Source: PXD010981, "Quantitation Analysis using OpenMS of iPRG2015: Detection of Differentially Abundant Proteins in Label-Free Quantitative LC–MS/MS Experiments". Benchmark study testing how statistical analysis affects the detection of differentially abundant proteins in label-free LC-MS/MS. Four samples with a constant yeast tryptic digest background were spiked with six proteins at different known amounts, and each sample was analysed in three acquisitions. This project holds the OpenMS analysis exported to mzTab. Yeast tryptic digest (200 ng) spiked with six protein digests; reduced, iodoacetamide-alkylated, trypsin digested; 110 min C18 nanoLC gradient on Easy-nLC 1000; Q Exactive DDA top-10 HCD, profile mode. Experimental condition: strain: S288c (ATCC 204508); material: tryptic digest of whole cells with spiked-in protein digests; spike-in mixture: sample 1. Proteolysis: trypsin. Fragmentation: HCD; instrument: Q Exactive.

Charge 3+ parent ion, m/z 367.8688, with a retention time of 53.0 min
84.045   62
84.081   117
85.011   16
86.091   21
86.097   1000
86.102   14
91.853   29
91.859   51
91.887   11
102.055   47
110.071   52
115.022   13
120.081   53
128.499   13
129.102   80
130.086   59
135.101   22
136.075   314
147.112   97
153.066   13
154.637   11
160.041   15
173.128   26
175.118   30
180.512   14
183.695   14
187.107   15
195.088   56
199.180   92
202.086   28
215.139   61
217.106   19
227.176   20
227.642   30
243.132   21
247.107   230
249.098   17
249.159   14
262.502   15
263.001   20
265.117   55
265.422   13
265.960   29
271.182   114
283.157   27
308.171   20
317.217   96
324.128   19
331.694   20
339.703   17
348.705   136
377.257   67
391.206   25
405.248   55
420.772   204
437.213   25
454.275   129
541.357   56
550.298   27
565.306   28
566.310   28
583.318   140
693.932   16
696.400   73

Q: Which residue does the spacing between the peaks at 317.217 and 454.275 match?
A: The gap amounts to 137.058; the matching residue is histidine (H) at residue mass 137.059.

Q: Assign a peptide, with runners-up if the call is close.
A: EYLLEHGLK
Confidence: 0.99
Other candidates: none

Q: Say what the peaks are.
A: 147.112 y1; 317.217 y3; 454.275 y4; 227.642 y4++; 583.318 y5; 696.400 y6; 348.705 y6++; 405.248 y7++; 129.102 y1-H2O; 130.086 y1-NH3; 565.306 y5-H2O; 283.157 y5-H2O++; 339.703 y6-H2O++; 102.055 a1; 265.117 a2; 195.088 HG internal; 199.180 LL-CO internal; 215.139 LE-CO internal; 227.176 LL internal; 243.132 LE internal; 308.171 HGL internal; 324.128 EHG internal; 437.213 LEHG internal; 84.045 Imm-E-H2O; 84.081 Imm-K-NH3; 86.097 Imm-L/I; 110.071 Imm-H; 136.075 Imm-Y

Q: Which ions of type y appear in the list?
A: y1, y3, y4, y5, y6 and y7.

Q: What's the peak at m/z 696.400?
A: The annotation at m/z 696.400 is y6, which stands for the last 6 residues (LEHGLK), charge 1+.

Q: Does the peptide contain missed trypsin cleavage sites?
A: No site was missed.